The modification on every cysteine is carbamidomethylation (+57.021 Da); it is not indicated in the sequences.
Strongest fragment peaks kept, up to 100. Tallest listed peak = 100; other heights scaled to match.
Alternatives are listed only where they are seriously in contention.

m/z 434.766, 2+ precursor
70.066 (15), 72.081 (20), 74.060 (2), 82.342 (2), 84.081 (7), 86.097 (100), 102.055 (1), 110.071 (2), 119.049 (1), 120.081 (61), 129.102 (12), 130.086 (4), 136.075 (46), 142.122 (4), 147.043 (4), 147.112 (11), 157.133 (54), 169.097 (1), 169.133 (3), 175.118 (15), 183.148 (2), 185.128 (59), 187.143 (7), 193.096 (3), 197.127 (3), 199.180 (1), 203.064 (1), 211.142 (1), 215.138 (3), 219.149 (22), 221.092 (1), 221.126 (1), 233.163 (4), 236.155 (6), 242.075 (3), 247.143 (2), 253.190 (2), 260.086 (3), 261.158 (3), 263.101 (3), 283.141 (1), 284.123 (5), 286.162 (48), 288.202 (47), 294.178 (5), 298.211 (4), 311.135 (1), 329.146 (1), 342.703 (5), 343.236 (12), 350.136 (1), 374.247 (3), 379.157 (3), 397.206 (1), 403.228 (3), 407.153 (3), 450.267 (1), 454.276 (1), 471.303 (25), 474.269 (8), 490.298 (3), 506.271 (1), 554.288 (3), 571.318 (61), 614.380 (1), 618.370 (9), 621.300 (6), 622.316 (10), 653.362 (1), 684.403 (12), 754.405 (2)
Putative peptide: AILPADLR (99%)
Modified residues: none; Elemental formula: C39H69N11O11; Intensity explained: 57%; Bonds covered: 6 of 7
Peak assignments: {"70.066": "imm P", "86.097": "imm L/I", "157.133": "a2", "169.097": "int. PA", "175.118": "y1", "183.148": "int. LP-28", "185.128": "b2", "211.142": "int. LP", "284.123": "int. PAD", "286.162": "y5(2+)", "288.202": "y2", "298.211": "b3", "342.703": "y6(2+)", "397.206": "int. LPAD", "403.228": "y3", "474.269": "y4", "554.288": "y5-17", "571.318": "y5", "684.403": "y6"}

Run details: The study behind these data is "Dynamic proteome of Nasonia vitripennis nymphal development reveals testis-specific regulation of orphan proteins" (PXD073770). Sample: Nasonia vitripennis. The digesting enzyme was trypsin. MS used: Q Exactive HF.